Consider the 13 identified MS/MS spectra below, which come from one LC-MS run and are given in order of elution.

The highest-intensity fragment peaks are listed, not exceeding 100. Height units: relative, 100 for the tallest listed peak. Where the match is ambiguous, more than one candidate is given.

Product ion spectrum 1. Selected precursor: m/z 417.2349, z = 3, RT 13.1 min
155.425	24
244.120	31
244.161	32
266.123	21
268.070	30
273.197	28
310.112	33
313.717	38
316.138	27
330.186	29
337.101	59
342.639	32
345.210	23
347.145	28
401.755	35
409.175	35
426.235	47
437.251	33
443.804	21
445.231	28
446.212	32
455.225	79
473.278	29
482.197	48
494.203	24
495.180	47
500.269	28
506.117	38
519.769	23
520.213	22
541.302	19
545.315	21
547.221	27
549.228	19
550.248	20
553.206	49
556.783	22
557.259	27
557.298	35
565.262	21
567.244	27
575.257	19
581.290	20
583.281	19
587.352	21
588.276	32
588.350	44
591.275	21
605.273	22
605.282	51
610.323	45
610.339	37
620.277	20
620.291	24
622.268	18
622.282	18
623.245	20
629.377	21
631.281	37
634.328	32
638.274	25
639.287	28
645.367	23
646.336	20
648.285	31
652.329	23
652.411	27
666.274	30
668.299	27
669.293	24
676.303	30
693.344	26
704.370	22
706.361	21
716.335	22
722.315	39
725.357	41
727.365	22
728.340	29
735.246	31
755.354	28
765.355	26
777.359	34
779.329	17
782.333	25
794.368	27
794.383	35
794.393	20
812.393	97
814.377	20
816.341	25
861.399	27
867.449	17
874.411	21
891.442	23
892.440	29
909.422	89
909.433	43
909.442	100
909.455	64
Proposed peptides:
1) VIKPSDHQTPK | 0.99
Fragment assignments:
244.161,y2
345.210,y3
473.278,y4
610.323,y5
725.357,y6
812.393,y7
909.442,y8
455.225,y8(2+)
794.383,y7-H2O
891.442,y8-H2O
446.212,y8-H2O(2+)

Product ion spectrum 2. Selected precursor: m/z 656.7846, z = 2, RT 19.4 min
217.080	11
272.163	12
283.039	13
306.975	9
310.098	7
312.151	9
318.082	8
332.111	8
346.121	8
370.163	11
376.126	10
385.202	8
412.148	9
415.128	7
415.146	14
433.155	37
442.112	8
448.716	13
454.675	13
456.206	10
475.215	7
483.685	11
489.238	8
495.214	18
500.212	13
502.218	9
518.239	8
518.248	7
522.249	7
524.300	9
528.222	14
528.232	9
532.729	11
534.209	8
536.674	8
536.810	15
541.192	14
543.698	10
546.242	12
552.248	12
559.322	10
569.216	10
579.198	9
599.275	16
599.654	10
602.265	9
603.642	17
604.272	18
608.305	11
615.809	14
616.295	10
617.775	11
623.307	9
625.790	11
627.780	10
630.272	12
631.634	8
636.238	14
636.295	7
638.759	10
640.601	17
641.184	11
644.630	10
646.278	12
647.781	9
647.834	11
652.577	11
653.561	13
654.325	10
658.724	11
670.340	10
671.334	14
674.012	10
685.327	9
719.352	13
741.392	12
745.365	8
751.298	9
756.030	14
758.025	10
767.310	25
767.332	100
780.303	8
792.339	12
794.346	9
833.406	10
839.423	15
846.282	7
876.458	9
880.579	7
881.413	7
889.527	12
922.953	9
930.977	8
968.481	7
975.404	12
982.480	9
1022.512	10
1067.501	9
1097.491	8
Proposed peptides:
1) SEDTIYDNNNK | 0.99
Fragment assignments:
489.238,y4
604.272,y5
767.332,y6
217.080,b2
332.111,b3
433.155,b4
546.242,b5
415.146,b4-H2O
528.232,b5-H2O
518.248,a5
647.781,parent-H2O(2+)

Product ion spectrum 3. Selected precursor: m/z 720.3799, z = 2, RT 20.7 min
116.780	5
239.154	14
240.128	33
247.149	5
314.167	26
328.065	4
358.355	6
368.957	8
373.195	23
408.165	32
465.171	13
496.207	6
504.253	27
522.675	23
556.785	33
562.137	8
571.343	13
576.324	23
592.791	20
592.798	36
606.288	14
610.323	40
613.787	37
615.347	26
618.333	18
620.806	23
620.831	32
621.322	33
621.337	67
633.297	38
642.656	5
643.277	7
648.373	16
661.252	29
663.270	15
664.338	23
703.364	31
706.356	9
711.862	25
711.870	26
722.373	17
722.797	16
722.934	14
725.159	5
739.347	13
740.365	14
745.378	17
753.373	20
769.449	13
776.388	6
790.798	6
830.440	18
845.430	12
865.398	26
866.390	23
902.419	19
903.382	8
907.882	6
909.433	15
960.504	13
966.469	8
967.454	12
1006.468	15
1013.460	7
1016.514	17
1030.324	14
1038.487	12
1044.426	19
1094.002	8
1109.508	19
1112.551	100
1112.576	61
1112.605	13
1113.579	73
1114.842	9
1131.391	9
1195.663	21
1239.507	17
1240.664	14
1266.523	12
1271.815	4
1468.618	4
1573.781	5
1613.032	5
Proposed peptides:
1) AQKPIYEYDGKK | 0.85
Fragment assignments:
610.323,y5
902.419,y7
1112.551,y9
556.785,y9(2+)
1240.664,y10
620.831,y10(2+)
830.440,b7
711.870,parent-NH3(2+)

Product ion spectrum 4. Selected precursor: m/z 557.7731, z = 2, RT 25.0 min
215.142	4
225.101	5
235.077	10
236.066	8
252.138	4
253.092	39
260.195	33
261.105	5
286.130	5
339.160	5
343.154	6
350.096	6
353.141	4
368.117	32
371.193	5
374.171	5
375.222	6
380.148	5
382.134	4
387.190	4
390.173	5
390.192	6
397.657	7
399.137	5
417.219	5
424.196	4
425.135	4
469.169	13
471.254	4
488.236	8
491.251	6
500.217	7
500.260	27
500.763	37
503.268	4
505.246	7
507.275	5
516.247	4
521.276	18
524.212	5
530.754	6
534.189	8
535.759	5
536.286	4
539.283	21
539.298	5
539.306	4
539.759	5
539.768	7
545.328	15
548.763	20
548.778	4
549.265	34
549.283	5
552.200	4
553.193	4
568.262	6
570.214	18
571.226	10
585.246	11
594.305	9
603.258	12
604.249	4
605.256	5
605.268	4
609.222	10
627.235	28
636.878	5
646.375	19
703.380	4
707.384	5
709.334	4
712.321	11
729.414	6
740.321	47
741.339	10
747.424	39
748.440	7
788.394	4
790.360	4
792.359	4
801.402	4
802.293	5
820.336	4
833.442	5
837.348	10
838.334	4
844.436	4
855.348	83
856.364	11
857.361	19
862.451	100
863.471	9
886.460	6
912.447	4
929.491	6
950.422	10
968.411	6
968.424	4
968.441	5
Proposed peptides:
1) DHDTTGLDIK | 0.99
Fragment assignments:
260.195,y2
375.222,y3
545.328,y5
646.375,y6
747.424,y7
862.451,y8
500.260,y9(2+)
253.092,b2
368.117,b3
469.169,b4
570.214,b5
627.235,b6
740.321,b7
855.348,b8
968.424,b9
729.414,y7-H2O
844.436,y8-H2O
491.251,y9-H2O(2+)
552.200,b5-H2O
609.222,b6-H2O
837.348,b8-H2O
950.422,b9-H2O
225.101,a2
712.321,a7
548.763,parent-H2O(2+)
549.265,parent-NH3(2+)

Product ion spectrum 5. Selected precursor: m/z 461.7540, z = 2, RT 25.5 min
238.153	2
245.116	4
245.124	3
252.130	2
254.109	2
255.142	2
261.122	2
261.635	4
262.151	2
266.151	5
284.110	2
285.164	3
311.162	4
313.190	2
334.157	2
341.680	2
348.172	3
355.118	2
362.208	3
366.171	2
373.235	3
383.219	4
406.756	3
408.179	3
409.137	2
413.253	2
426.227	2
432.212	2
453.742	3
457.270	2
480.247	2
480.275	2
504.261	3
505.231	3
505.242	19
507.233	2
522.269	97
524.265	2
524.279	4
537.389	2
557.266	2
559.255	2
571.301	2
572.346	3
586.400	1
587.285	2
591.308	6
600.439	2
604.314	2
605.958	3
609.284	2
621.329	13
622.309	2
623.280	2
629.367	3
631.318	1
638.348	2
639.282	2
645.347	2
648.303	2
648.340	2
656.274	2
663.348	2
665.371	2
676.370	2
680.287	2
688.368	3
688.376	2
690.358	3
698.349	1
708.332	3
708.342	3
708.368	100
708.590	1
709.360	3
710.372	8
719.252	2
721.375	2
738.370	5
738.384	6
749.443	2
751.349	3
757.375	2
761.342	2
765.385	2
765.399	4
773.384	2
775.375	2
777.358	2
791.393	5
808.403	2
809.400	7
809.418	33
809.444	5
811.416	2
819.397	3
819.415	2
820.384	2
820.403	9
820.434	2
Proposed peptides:
1) LTSVPYSR | 0.99
Fragment assignments:
262.151,y2
522.269,y4
261.635,y4(2+)
621.329,y5
708.368,y6
809.418,y7
245.124,y2-NH3
504.261,y4-H2O
505.242,y4-NH3
604.314,y5-NH3
690.358,y6-H2O
791.393,y7-H2O
480.275,b5-H2O
261.122,PY internal

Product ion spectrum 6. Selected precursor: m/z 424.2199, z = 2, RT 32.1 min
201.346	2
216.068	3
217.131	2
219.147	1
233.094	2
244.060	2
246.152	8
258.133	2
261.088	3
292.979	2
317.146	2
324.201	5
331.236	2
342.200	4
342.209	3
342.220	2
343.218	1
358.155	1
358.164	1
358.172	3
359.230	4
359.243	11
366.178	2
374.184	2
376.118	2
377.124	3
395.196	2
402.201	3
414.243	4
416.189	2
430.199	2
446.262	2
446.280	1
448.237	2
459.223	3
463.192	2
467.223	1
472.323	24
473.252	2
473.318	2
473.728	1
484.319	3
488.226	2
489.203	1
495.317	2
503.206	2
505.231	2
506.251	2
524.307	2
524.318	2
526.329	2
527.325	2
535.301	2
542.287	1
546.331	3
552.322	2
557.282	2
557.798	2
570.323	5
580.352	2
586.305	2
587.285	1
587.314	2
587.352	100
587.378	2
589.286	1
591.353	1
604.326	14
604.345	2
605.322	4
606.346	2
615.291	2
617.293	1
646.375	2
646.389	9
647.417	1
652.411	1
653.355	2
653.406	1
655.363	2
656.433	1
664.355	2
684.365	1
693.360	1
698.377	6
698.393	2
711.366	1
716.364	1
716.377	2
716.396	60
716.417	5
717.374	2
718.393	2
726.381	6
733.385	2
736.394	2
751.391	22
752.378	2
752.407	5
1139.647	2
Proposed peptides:
1) MEDILAR | 0.99
Fragment assignments:
246.152,y2
359.243,y3
472.323,y4
587.352,y5
716.396,y6
261.088,b2
376.118,b3
489.203,b4
342.209,y3-NH3
570.323,y5-NH3
698.377,y6-H2O
233.094,a2
342.200,DIL internal
358.164,EDI internal

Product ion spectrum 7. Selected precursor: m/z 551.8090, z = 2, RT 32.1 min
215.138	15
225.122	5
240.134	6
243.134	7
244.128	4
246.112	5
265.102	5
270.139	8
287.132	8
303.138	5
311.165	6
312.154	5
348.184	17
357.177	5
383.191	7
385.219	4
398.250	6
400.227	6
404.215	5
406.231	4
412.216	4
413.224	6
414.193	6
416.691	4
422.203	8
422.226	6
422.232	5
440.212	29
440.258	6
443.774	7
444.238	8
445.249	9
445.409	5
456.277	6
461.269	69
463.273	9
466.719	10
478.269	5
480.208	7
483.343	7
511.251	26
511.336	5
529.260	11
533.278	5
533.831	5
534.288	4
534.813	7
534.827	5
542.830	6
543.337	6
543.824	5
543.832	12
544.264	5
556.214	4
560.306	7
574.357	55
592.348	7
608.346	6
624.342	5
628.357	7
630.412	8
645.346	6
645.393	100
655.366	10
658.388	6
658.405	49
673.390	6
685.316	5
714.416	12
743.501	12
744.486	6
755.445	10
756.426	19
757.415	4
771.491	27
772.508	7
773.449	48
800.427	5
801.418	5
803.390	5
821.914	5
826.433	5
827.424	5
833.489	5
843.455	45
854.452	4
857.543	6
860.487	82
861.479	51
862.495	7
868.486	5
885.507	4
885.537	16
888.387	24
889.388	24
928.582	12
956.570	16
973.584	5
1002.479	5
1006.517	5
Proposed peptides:
1) ELSQAILNSK | 0.99
Fragment assignments:
348.184,y3
461.269,y4
574.357,y5
645.393,y6
773.449,y7
860.487,y8
973.584,y9
243.134,b2
529.260,b5
444.238,y4-NH3
628.357,y6-NH3
755.445,y7-H2O
756.426,y7-NH3
843.455,y8-NH3
422.232,y8-NH3(2+)
225.122,b2-H2O
312.154,b3-H2O
440.212,b4-H2O
511.251,b5-H2O
624.342,b6-H2O
215.138,a2

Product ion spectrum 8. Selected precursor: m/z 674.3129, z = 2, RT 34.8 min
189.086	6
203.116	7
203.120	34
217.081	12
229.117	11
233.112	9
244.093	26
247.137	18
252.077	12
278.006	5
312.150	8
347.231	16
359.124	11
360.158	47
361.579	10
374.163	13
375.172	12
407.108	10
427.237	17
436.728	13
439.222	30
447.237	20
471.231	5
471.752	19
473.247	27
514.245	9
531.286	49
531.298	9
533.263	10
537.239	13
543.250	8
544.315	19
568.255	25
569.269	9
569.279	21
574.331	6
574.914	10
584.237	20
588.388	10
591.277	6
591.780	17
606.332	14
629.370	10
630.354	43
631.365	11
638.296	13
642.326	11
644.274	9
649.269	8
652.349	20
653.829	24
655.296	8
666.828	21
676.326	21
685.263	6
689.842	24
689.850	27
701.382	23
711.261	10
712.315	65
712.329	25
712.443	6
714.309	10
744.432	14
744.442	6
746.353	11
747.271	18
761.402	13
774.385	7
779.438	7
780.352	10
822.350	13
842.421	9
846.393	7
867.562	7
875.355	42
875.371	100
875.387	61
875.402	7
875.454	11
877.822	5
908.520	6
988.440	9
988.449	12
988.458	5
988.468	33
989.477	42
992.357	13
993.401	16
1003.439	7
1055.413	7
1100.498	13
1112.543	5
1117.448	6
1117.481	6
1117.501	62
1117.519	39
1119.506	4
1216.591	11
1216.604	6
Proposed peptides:
1) MVEIYGSEYEK | 0.99
Fragment assignments:
439.222,y3
568.255,y4
655.296,y5
712.315,y6
875.371,y7
988.458,y8
1117.501,y9
1216.591,y10
360.158,b3
473.247,b4
780.352,b7
1100.498,y9-NH3
203.120,a2

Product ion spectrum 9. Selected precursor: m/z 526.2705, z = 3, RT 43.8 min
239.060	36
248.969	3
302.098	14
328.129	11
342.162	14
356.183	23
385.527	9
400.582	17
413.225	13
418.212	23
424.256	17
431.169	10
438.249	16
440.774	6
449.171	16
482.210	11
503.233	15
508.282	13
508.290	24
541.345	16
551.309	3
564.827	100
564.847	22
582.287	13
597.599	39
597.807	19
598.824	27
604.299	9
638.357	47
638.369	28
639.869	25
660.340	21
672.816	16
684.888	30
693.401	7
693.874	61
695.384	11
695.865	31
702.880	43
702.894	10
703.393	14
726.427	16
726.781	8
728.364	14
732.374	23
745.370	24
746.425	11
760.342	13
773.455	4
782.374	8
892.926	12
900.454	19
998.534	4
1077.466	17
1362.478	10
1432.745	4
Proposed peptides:
1) GDEFINQITDIRR | 0.90
Fragment assignments:
773.455,y6
508.290,y8(2+)
564.827,y9(2+)
638.357,y10(2+)
702.880,y11(2+)
302.098,b3
449.171,b4
998.534,y8-NH3
693.874,y11-H2O(2+)

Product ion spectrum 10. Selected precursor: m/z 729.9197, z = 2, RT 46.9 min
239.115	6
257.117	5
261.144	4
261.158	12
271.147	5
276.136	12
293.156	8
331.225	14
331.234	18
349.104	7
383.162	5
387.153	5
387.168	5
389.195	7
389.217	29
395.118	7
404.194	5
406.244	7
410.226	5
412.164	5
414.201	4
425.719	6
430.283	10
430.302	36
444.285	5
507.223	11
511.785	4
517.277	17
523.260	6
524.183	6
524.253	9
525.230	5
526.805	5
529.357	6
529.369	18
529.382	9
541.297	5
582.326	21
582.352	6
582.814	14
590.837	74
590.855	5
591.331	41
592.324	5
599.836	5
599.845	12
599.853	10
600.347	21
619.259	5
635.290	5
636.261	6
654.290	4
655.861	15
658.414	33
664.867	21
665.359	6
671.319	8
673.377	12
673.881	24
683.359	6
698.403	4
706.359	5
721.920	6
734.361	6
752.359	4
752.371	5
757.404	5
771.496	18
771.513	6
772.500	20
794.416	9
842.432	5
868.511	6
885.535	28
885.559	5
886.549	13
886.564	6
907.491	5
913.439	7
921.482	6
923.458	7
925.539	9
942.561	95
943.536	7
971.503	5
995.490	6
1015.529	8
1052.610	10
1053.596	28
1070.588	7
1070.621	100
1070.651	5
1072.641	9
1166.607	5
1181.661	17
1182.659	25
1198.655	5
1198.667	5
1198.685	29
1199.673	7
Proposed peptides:
1) IFQQGNLEVVALK | 0.99
Fragment assignments:
331.234,y3
430.302,y4
529.369,y5
658.414,y6
771.496,y7
885.535,y8
942.561,y9
1070.621,y10
1198.685,y11
599.845,y11(2+)
673.377,y12(2+)
261.158,b2
389.217,b3
517.277,b4
868.511,y8-NH3
925.539,y9-NH3
1052.610,y10-H2O
1053.596,y10-NH3
526.805,y10-H2O(2+)
1181.661,y11-NH3
590.837,y11-H2O(2+)
591.331,y11-NH3(2+)
664.867,y12-NH3(2+)
671.319,b6-NH3
913.439,b8-NH3
276.136,FQ internal
404.194,FQQ internal
414.201,GNLE internal
1182.659,y11-NH3 iso1

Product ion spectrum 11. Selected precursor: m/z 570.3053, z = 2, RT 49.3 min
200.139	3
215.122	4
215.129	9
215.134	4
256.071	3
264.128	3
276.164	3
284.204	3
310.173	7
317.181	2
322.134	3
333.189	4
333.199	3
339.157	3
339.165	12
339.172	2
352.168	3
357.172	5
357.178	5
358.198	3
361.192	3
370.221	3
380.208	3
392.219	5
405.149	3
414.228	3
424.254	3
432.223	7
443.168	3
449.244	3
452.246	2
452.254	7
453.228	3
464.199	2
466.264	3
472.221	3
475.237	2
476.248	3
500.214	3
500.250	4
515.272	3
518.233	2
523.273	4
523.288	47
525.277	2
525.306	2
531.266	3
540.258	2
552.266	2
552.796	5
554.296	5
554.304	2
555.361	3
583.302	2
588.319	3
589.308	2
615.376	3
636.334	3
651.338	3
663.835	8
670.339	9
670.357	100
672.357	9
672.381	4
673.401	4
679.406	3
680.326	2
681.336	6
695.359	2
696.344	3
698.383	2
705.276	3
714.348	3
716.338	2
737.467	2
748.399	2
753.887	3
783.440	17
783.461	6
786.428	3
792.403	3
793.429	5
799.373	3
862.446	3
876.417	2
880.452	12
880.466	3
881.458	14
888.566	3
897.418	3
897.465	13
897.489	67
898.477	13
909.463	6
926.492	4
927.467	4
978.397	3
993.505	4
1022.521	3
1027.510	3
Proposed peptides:
1) EINLFGGVYK | 0.99
Fragment assignments:
310.173,y2
466.264,y4
523.288,y5
670.357,y6
783.440,y7
392.219,y7(2+)
897.489,y8
449.244,y8(2+)
357.178,b3
993.505,b9
880.452,y8-NH3
339.165,b3-H2O
452.254,b4-H2O
453.228,b4-NH3
714.348,b7-NH3
432.223,NLFG internal

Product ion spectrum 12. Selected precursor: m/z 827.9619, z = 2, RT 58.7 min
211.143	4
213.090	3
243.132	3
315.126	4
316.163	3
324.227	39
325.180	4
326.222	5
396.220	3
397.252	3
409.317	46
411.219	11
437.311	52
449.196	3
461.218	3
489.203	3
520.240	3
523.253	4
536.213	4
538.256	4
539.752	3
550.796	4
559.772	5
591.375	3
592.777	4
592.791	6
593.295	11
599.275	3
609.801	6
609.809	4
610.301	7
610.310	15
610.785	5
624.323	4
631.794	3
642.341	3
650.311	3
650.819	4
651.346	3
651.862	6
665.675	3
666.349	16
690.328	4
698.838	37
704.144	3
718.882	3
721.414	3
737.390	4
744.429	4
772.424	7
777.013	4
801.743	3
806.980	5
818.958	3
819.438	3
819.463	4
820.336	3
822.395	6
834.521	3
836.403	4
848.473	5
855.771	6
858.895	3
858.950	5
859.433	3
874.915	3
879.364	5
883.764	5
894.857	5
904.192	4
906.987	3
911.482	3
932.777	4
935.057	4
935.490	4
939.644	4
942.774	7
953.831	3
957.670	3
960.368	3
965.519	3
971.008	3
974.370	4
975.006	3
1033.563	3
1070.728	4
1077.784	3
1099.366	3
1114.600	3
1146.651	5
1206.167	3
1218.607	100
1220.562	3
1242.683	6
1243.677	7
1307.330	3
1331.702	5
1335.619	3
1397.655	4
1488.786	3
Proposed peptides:
1) LPLIPGEIIDASAMSK | 0.90
Fragment assignments:
523.253,y5
822.395,y8
935.490,y9
1218.607,y12
609.809,y12(2+)
1331.702,y13
666.349,y13(2+)
211.143,b2
324.227,b3
437.311,b4
591.375,b6
409.317,a4
818.958,parent-H2O(2+)
819.438,parent-NH3(2+)
819.463,parent-H2O(2+) iso1

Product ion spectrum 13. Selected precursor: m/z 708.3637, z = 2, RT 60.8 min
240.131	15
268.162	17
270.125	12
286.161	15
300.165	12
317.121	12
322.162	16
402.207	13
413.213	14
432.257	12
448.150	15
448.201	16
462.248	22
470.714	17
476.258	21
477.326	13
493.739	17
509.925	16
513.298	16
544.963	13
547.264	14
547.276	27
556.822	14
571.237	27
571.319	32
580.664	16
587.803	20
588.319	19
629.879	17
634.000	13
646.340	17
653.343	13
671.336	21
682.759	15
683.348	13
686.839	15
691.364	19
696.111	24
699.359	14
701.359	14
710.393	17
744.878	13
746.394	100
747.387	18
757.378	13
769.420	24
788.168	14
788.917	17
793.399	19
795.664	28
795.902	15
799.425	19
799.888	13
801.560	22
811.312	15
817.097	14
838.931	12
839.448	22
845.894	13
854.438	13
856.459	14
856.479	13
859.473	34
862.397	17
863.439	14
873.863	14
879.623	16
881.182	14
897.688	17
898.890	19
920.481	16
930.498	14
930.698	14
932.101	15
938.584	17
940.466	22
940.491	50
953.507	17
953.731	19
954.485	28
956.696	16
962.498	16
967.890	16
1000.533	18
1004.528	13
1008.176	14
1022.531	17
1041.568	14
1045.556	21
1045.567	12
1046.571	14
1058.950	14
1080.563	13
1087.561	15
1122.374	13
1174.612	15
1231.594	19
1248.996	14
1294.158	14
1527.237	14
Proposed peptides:
1) ALGSFFFVVDDAK | 0.90
Fragment assignments:
448.201,y4
547.276,y5
646.340,y6
793.399,y7
940.466,y8
1087.561,y9
587.803,y10(2+)
1231.594,y11
476.258,b5
699.359,parent-H2O(2+)

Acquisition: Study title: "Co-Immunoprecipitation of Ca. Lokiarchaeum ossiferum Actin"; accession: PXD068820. The specimen is from Candidatus Lokiarchaeum ossiferum. Sample details: material: formaldehyde-crosslinked cell lysate; treatment: IgG beads (control); extract: immunoprecipitation, on-bead digest. Digestion enzyme: trypsin. Spectra were acquired on timsTOF HT.